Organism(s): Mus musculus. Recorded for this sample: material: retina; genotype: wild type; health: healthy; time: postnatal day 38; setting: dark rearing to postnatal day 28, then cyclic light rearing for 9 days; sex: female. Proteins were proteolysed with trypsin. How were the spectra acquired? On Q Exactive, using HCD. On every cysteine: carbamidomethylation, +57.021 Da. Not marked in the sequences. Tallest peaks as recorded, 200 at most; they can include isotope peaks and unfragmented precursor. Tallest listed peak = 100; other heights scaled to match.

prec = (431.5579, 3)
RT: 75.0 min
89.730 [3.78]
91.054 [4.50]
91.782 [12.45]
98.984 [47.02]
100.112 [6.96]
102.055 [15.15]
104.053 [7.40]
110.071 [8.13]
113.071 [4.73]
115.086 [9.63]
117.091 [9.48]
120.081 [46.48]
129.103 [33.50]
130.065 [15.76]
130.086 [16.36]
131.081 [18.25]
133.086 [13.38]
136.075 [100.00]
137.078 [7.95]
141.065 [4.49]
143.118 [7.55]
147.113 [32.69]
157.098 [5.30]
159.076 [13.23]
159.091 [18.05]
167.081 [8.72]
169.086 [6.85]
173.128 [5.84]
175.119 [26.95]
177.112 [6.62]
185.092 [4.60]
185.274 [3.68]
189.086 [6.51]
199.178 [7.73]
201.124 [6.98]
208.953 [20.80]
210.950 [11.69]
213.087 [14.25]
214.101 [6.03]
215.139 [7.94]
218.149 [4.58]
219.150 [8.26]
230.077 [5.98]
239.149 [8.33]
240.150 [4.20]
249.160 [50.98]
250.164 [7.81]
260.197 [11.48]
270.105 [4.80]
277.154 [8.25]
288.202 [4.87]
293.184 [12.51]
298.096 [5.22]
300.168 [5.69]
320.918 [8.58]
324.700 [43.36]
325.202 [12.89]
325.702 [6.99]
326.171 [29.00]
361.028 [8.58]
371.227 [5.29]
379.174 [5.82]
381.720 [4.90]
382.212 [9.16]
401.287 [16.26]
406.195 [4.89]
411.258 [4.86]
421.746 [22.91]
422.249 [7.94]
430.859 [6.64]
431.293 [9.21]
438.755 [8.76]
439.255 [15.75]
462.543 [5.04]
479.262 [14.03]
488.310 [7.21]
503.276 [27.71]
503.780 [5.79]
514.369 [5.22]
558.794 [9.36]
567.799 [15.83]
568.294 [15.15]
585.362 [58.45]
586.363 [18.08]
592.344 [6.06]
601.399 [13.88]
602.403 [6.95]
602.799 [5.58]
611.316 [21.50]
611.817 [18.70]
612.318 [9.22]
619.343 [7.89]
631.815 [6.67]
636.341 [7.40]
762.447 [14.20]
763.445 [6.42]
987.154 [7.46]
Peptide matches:
1. ASEELDGLFRR (99%)
PTMs: none
Theoretical neutral mass: 1291.6521 Da
Explained intensity: 25%
Bonds covered: 7 of 10
Protein: Myocyte-specific enhancer factor 2D (Mef2d, Q63943)
Position in protein: 120-130
Species: Mus musculus
Order not fixed by the main ion series: G7-R10
Matched peaks: immonium F at 120.081; y5++ at 324.700; y8++ at 503.276; y1 at 175.119; y10++ at 611.316; y10++ iso1 at 611.817; a2 at 131.081; y9++ at 567.799; immonium E at 102.055; b2 at 159.076; y5++ iso1 at 325.202; y9-H2O++ at 558.794; y10++ iso2 at 612.318; y6++ at 382.212; y7++ at 438.755; y5++ iso2 at 325.702; y8++ iso1 at 503.780; y10-NH3++ at 602.799; b3-H2O at 270.105; b2-H2O at 141.065